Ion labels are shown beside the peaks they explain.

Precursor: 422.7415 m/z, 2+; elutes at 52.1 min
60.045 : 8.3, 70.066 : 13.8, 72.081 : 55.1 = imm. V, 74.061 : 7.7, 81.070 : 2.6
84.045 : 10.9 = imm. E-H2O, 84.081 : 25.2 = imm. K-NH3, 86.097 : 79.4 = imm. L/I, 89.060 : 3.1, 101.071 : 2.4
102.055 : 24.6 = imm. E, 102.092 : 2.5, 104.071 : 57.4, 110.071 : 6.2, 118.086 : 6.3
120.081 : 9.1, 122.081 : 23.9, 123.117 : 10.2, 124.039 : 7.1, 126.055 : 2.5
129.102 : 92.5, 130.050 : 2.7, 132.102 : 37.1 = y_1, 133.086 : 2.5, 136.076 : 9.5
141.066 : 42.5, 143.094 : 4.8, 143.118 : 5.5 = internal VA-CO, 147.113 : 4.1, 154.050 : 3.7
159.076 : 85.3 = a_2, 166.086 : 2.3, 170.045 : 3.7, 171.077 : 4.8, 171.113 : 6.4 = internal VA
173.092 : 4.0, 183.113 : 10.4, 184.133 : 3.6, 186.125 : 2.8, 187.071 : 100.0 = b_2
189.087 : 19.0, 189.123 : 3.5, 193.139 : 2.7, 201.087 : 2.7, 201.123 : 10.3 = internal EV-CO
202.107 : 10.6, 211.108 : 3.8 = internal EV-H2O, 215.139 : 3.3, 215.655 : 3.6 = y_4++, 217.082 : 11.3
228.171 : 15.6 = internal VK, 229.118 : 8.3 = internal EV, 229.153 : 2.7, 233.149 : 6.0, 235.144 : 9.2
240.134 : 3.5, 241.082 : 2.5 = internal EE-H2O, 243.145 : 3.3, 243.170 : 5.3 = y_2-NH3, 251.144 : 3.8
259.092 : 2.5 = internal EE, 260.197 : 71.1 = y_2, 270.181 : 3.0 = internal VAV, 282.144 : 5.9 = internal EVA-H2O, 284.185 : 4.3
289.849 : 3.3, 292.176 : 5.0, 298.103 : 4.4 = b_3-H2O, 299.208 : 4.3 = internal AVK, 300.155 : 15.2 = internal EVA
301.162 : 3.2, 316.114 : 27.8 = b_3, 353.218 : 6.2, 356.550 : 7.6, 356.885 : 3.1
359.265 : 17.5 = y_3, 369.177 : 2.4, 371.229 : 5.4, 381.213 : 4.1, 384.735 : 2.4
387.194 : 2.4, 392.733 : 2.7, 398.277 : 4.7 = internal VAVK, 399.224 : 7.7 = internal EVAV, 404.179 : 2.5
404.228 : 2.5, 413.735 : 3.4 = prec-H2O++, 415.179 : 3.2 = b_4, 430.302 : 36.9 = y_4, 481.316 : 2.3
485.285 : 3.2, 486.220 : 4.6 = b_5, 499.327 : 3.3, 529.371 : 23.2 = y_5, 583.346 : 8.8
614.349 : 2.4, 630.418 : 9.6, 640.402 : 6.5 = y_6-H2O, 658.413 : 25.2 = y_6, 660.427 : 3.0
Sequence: GEEVAVKI
ID confidence: 50%
Next best: GEEVAVKL (50%)
The sequence fits with Ile and with Leu.
Neutral mass: 843.468 Da

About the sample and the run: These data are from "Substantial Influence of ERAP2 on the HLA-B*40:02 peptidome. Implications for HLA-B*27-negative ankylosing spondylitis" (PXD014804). The sample material stems from Homo sapiens. Recorded for this sample: strain: HMy2.C1R transfected with HLA-B*40:02; material: B lymphoblastoid cells; extract: HLA class I-bound peptides (W6/32 immunoaffinity, acid elution). Digestion protocol: none (no protease). MS/MS on Q Exactive, fragmentation by HCD.